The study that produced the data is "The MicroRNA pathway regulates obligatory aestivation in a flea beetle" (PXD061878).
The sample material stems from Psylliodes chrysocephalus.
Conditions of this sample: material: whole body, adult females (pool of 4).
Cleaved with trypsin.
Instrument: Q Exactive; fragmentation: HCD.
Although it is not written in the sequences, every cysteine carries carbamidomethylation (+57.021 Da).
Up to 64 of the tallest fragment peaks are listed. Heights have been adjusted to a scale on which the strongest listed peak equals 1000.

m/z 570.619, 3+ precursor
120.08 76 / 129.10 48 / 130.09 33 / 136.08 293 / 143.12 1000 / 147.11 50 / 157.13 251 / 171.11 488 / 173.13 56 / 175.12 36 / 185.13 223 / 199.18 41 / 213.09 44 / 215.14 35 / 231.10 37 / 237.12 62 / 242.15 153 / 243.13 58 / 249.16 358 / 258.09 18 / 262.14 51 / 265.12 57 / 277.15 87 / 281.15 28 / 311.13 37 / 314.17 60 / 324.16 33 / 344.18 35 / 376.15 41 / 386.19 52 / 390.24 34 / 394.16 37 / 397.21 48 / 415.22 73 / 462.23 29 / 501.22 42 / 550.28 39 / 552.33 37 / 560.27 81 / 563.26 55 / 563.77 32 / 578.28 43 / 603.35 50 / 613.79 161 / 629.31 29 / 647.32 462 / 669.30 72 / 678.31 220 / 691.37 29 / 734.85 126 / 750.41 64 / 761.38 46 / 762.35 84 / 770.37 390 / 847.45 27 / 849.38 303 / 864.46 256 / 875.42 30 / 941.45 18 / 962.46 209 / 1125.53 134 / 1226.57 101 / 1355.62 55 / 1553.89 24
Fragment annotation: 147.11 y1, 262.14 y2, 390.24 y3, 647.32 y5, 324.16 y5++, 762.35 y6, 849.38 y7, 962.46 y8, 1125.53 y9, 563.26 y9++, 1226.57 y10, 613.79 y10++, 1355.62 y11, 678.31 y11++, 734.85 y12++, 770.37 y13++, 171.11 b2, 242.15 b3, 129.10 y1-H2O, 130.09 y1-NH3, 629.31 y5-H2O, 669.30 y11-H2O++, 143.12 a2, 157.13 int(AL-CO), 185.13 int(AL), 213.09 int(DP), 215.14 int(LE-CO), 231.10 int(ET), 237.12 int(TY-CO), 243.13 int(LE), 249.16 int(YL-CO), 258.09 int(PC), 265.12 int(TY), 277.15 int(YL), 314.17 int(ALE), 344.18 int(LET), 376.15 int(ETY-H2O), 386.19 int(PCK), 394.16 int(ETY), 415.22 int(ALET), 501.22 int(DPCK), 136.08 imm(Y)
Matches:
1) AVALETYLSDPCKDK (0.99)
Modified residues: only the fixed ones; Elemental formula: C74H120N18O26S; Share of listed intensity explained: 85%; Bond coverage: 12 of 14; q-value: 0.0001; Protein match: Apolipophorin (PSYICH_LOCUS3168, A0A9P0CET2); Residues: 504-518; Residues the ladder does not order: A1-V2, P11-C12